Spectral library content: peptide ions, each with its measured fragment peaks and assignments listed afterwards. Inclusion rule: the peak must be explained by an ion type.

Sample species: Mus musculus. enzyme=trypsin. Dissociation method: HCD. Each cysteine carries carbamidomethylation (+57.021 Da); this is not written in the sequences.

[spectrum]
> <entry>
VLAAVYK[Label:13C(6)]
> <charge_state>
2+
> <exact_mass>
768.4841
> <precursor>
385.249
m/z  intensity (%)  Ion
135.12  25  y1-H2O
136.08  23  imm(Y)
136.11  8  y1-NH3
143.08  5  internal AA
153.13  24  y1
157.13  9  internal LA-CO
185.13  8  internal LA
185.16  100  a2
213.16  26  b2
235.14  5  y4-NH3^2
242.15  34  internal AAV
256.16  12  internal LAA
263.14  14  internal VY
298.19  12  y2-H2O
316.20  76  y2
327.24  6  a4
355.23  6  b4
405.21  5  internal AAVY
415.26  17  y3
486.30  15  y4
557.34  75  y5
670.42  26  y6
Conf.: very strong